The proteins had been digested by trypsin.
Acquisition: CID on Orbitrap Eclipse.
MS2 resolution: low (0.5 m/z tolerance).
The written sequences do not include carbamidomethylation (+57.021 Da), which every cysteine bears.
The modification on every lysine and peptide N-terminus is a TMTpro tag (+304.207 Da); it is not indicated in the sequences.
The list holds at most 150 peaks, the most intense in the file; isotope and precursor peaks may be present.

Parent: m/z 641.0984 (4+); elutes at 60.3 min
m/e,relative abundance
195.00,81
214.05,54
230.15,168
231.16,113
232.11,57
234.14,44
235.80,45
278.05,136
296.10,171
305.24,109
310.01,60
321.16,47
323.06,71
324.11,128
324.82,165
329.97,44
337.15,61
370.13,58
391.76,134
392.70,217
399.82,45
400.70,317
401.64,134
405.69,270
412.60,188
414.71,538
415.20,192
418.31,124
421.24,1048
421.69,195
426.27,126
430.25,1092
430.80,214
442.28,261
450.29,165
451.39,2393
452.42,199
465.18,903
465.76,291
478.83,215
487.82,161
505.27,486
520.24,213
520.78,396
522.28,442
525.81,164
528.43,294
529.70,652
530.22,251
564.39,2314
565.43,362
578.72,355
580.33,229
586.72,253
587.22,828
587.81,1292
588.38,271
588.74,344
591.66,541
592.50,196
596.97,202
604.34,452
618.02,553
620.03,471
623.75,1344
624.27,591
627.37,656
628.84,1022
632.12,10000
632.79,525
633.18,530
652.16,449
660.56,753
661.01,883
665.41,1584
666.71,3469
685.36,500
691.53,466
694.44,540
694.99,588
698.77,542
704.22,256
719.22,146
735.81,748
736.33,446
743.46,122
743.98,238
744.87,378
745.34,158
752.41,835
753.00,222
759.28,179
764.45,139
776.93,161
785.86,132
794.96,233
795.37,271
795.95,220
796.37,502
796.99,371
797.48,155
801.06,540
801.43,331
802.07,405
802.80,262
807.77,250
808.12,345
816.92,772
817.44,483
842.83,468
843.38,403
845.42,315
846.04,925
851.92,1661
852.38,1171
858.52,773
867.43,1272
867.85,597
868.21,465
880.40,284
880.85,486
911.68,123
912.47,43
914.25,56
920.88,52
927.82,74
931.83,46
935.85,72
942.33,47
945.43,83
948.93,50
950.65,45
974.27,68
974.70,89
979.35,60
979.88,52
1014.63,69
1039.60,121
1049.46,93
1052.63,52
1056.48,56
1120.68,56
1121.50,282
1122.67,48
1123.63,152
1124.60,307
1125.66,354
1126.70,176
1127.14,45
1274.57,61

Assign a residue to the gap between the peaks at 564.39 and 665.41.
The peaks are 101.02 apart, matching threonine (T) with residue mass 101.05.

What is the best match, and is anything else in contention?
AEVSHTEDTITVDGHTIK, probability 99%

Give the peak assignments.
b16^3	666.71
y1	451.39
y2	564.39
b13^2	851.92
y3	665.41
y13^2	867.43
y9^3 or y5^2	430.25
b9-18^2	628.84
b6^2	465.18
y11^2	752.41
b8^2 or b3-17	587.22
y12^2	816.92
b2	505.27
b3	604.34
b11^2	744.87
y2 13C	565.43
y1 13C	452.42

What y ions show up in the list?
y1, y2, y3, y11, y12 and y13.

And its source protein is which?
NAD-dependent glyceraldehyde-3-phosphate dehydrogenase (KY5_1871c, A0A291Q5A1), residues 57 to 74.

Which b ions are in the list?
b2, b3, b6, b11, b13 and b16.

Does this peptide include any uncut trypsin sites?
No missed sites.